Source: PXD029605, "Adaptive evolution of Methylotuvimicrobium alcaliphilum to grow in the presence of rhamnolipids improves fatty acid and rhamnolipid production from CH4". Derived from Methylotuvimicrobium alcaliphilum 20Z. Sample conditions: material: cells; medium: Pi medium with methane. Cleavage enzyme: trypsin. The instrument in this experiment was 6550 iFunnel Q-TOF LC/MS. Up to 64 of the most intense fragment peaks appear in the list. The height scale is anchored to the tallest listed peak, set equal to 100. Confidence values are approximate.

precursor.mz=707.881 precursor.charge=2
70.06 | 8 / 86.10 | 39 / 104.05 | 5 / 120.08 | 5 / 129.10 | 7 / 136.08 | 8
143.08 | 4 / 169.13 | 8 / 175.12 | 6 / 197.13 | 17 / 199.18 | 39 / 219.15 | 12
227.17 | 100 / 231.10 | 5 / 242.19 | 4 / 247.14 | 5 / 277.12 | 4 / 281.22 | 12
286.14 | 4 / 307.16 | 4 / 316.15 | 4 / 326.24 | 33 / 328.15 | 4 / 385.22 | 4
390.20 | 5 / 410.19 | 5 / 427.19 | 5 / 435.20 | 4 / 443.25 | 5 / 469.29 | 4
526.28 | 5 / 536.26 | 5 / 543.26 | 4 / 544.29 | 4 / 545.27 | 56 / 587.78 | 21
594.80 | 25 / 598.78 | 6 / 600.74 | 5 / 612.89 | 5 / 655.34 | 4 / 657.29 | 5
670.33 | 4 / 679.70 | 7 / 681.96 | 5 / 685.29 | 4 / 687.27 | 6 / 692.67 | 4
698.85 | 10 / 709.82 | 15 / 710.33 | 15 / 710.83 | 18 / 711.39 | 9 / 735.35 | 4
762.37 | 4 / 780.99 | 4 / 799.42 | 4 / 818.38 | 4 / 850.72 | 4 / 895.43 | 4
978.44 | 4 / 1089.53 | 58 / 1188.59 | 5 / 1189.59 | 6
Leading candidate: ILVPTEEVVEMR, strong, 90%
Elemental formula: C62H107N15O20S | Calculated monoisotopic mass: 1413.7538 Da | Bond coverage: 5 of 11 | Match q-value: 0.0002 | Organism: Methylotuvimicrobium alcaliphilum | Measured neutral mass: 1413.747 Da | Order not shown by the fragments: P4-E6, E7-V9, E10-M11
Ions assigned: 70.06 is P immonium, 86.10 is L/I immonium, 104.05 is M immonium, 169.13 is internal VP-CO, 175.12 is y1, 197.13 is internal VP, 199.18 is a2, 227.17 is b2, 231.10 is internal TE, 326.24 is b3, 328.15 is internal PTE, 435.20 is y3, 536.26 is y9-H2O²⁺, 545.27 is y9²⁺, 594.80 is y10²⁺, 762.37 is y6, 1089.53 is y9, 1188.59 is y10, 1189.59 is y10 13C